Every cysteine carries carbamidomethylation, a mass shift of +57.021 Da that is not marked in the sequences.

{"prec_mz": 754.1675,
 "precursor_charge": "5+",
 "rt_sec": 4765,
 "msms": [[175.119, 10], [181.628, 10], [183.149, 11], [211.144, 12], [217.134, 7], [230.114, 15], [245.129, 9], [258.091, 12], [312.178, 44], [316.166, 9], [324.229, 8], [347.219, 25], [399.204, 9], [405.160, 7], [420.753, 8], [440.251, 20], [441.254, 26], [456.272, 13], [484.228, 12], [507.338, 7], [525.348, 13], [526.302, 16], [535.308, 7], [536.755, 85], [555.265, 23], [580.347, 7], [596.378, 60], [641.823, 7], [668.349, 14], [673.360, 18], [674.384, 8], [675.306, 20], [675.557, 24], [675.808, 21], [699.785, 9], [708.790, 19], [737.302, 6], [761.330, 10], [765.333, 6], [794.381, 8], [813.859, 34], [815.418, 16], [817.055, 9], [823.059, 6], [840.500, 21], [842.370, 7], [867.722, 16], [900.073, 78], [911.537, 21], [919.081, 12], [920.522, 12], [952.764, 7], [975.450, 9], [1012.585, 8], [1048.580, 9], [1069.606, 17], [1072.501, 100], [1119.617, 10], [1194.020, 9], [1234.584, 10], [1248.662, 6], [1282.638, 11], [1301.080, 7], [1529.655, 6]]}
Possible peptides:
1. SGKPLLPFATGPPTECTRDENESPIPCFLAGDHR (probable)
Modifications: only the fixed ones
Theoretical neutral mass: 3765.7879 Da
Mass error: +3.5 ppm
Share of listed intensity explained: 69%
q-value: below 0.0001
Taxon: Cricetulus griseus
Stretches of unproven order: S1-L6, P13-S23, P24-I25, G31-D32
Matched peaks: 175.12 [y1] | 183.15 [internal PL-CO] | 211.14 [internal PL] | 217.13 [internal PF-CO] | 230.11 [internal ATG] | 245.13 [internal PF] | 258.09 [internal PC] | 312.18 [y2] | 316.17 [internal PFA] | 324.23 [internal PLL] | 347.22 [b7²⁺] | 399.20 [y7-H2O²⁺] | 405.16 [internal PCF] | 420.75 [b8²⁺] | 456.27 [b9²⁺] | 484.23 [y4] | 526.30 [b11-H2O²⁺] | 535.31 [b11²⁺] | 536.76 [y9²⁺] | 555.27 [y5] | 596.38 [b6] | 641.82 [y11²⁺] | 668.35 [y6] | 815.42 [y7] | 840.50 [b8] | 867.72 [y22³⁺] | 900.07 [y23³⁺] | 911.54 [b9] | 919.08 [y24³⁺] | 952.76 [y25³⁺] | 975.45 [y8] | 1012.59 [b10] | 1069.61 [b11] | 1072.50 [y9] | 1234.58 [b23-NH3²⁺] | 1282.64 [y11] | 1301.08 [y22²⁺]
Probable co-eluting peptide: YPEAQFVASDILR (2+, m/z 754.89): 674.38 [y6] | 920.52 [y8] | 1048.58 [y9] | 1119.62 [y10] | 1248.66 [y11]

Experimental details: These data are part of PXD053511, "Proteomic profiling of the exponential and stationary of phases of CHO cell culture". Taxonomy: Cricetulus griseus. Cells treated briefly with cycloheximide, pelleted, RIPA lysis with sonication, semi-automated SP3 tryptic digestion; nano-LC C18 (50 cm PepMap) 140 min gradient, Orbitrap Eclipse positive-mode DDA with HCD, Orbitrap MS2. Conditions of this sample: strain: CHO-K1GS (non-antibody producing); material: cell pellet; medium: CD FortiCHO with 4 mM L-glutamine; treatment: cycloheximide before harvest; dose: 100 µg/ml for 5 min; time: 96 h (exponential phase). Proteolytic enzyme: trypsin. Instrument and fragmentation method: Orbitrap Eclipse, HCD.